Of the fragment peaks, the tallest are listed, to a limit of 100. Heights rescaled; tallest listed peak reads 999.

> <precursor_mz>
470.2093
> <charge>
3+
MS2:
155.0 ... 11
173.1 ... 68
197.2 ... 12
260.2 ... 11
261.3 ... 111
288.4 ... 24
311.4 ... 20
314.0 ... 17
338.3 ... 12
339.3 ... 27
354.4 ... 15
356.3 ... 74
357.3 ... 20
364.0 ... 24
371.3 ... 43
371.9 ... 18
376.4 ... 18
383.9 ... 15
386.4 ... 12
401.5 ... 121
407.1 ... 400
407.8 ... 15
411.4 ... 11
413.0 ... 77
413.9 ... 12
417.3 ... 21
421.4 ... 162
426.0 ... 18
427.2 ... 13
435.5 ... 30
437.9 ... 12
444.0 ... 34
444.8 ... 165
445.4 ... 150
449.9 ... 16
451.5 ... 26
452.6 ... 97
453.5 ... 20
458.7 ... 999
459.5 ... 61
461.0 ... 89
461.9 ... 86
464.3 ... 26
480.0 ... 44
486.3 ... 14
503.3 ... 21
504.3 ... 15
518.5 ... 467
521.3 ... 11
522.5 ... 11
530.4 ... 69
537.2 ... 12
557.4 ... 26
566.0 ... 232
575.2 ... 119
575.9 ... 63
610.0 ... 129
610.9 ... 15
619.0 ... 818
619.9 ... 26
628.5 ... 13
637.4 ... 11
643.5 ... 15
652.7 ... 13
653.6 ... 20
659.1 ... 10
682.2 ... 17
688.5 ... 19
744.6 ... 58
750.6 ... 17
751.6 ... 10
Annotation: 261.3 y2, 371.3 y6(2+), 444.8 y7(2+), 518.5 y8(2+), 619.0 y10(2+), 173.1 b2, 461.0 b8(2+), 610.0 y10-H2O(2+), 407.1 y10-H2O(3+), 575.2 y9(2+) or b10(2+)
Possible sequences:
- GDSNFFDHLDNK [99%]
Modifications: none; Theoretical neutral mass: 1407.6055 Da; Precursor error: +0.4 ppm; Bond coverage: 6 of 11; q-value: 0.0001

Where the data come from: The study's record names Bathymodiolus thermophilus and Bathymodiolus azoricus. The sample: material: gill tissue. Proteolysis: trypsin. MS2 resolution: low (0.5 m/z tolerance).